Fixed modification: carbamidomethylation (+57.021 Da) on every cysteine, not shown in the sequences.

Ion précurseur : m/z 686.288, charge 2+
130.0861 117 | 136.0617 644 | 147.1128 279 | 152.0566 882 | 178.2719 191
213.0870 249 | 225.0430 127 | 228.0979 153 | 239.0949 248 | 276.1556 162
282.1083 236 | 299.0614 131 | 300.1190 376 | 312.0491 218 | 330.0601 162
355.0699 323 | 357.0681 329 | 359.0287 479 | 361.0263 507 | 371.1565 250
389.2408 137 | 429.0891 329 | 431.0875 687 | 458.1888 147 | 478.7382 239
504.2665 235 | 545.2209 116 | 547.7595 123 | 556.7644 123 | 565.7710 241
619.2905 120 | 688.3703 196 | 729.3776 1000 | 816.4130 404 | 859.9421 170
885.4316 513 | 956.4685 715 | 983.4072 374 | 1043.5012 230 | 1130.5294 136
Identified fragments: y1 = 147.1128; y2 = 276.1556; y3 = 389.2408; y4 = 504.2665; y6 = 729.3776; y7 = 816.4130; y8 = 983.4072; y1-NH3 = 130.0861; y8-H3PO4 = 885.4316; y9-H3PO4 = 956.4685; y9-H3PO4++ = 478.7382; y10-H3PO4 = 1043.5012; y11-H3PO4 = 1130.5294; y11-H3PO4++ = 565.7710; b2-H2O = 213.0870; b3-H2O = 300.1190; b4-H2O = 371.1565; b5-H3PO4 = 458.1888; b6-H3PO4 = 545.2209
What it could be: {"(ac)-TSSAS(ph)SPQDLEK": "75%", "(ac)-TSSASS(ph)PQDLEK": "20%"}

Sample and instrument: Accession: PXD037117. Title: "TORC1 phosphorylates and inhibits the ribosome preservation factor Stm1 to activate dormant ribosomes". Species in the dataset: Saccharomyces cerevisiae and Homo sapiens. Conditions of this sample: extract: phosphopeptides (Fe(III)-IMAC enrichment). Spectrometer: Orbitrap Fusion Lumos.